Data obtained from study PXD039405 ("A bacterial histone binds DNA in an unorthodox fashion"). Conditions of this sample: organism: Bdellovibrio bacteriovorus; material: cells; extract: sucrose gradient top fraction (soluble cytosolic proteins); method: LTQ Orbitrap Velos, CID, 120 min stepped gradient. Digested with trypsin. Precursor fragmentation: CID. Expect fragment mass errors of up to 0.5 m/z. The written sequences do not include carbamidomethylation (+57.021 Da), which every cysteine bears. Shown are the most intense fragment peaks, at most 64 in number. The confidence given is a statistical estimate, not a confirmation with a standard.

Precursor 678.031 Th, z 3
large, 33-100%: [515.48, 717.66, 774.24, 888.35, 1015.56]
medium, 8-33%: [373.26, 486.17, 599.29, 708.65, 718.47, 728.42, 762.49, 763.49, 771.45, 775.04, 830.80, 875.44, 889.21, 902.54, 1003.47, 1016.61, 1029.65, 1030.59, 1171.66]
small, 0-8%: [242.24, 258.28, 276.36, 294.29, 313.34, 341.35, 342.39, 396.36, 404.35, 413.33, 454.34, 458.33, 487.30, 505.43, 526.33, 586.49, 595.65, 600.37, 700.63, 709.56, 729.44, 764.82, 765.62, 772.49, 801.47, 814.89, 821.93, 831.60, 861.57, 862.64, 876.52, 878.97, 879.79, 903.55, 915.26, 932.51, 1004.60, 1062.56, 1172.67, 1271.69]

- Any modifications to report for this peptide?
  The answer is no.

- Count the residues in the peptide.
  Number of residues: 19.

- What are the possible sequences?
  #1 AWDLLEFKPAVEGATSLGK: 0.99

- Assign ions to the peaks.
  y4 = 404.35, y5 = 505.43, y8 = 762.49, y9 = 861.57, y10 = 932.51, y11 = 1029.65, y11^2 = 515.48, y14^2 = 717.66, y15^2 = 774.24, y16^2 = 830.80, y17^2 = 888.35, b2 = 258.28, b3 = 373.26, b4 = 486.17, b5 = 599.29, b6 = 728.42, b7 = 875.44, b8 = 1003.47, b10 = 1171.66, b12^2 = 700.63, b15^2 = 814.89, b17^2 = 915.26, y14-H2O^2 = 708.65, b5 iso1 = 600.37, b6 iso1 = 729.44, y8 iso1 = 763.49, y9 iso1 = 862.64, b7 iso1 = 876.52, b8 iso1 = 1004.60, y11 iso1 = 1030.59, b10 iso1 = 1172.67

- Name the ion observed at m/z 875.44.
  Peak m/z 875.44 -> b7: the first 7 residues (AWDLLEF), charge 1+.

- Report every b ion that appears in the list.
  b2, b3, b4, b5, b6, b7, b8, b10, b12, b15 and b17.